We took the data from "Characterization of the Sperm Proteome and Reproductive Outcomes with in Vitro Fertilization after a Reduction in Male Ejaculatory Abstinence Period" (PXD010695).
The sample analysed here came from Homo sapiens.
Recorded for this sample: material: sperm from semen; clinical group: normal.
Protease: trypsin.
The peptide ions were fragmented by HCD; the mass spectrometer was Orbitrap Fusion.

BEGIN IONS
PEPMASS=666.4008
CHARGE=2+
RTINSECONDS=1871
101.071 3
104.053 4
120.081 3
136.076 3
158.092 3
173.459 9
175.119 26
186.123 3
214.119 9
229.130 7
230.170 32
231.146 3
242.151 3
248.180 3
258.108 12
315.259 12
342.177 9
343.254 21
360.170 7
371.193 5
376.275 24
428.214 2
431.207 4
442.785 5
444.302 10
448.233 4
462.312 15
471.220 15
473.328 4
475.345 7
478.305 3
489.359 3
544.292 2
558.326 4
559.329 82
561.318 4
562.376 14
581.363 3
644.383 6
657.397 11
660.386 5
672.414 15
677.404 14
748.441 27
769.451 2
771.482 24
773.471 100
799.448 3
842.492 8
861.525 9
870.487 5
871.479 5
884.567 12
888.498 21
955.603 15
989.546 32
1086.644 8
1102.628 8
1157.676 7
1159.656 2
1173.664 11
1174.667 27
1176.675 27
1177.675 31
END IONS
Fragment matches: {"y7": 773.471, "b3": 559.329, "intact tag": 230.170, "y9": 989.546, "y1": 175.119, "b5": 771.482, "y8": 888.498, "b1": 343.254, "b7": 955.603, "b4": 672.414, "b6": 884.567, "a1": 315.259, "p-H2O++": 657.397, "b2": 444.302, "b8": 1086.644, "y2-NH3": 229.130, "y3-NH3": 360.170, "b9": 1157.676, "y6": 660.386, "y8-NH3": 871.479, "y4": 448.233, "y5": 561.318, "Imm-M": 104.053, "y4-NH3": 431.207, "y1-NH3": 158.092, "y5-NH3": 544.292}
Best candidate: (tmt)-LTN(deam)LVIAMAR
Probability correct: 0.99
Modified residues: a TMT 6/10/11-plex tag on the N-terminus and deamidation on N3
Bonds covered: 9 of 9
Source protein: A-kinase anchor protein 3 (AKAP3, O75969)
Protein positions: 131-140
Species: Homo sapiens
Measured neutral mass: 1330.787 Da